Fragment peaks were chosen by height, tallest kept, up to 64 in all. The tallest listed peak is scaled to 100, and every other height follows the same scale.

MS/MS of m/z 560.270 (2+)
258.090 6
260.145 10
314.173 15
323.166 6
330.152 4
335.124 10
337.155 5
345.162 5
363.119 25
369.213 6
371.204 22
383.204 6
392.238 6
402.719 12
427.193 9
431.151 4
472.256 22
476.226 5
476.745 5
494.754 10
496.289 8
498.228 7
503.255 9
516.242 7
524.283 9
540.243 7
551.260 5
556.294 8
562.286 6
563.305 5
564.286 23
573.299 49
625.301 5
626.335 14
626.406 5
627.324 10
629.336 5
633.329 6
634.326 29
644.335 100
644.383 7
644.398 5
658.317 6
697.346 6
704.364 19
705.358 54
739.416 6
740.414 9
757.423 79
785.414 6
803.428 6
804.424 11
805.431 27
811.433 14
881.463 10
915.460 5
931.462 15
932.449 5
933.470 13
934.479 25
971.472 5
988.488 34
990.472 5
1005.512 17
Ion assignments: 371.204 is y3 +HSK | 472.256 is y4 +T | 573.299 is y5 +T | 644.335 is y6 +A | 757.423 is y7 +L | 931.462 is y8 +C[+71.0371] | 988.488 is y9 +G | 494.754 is y9++ | 363.119 is b3 +MGC[+71.0371] | 626.335 is y6-H2O | 739.416 is y7-H2O | 971.472 is y9-NH3 | 335.124 is a3 | 551.260 is prec-H2O++ | 345.162 is int. GC[+71.0371]L | 427.193 is int. TTHS
Putative peptide: MGC[+71.0371]LATTHSK - 99%
Formula: C45H78N14O15S2
Explained intensity: 46%
Specificity: one end was not made by the enzyme
Order not fixed by the main ion series: H8-K10

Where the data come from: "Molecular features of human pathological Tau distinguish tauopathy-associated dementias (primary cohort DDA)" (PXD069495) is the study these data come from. The sample material stems from Homo sapiens. Experimental condition: material: cerebral cortex; clinical group: Alzheimer disease; extract: sarkosyl-insoluble fraction. Enzyme: trypsin. The measurements were made on timsTOF Pro.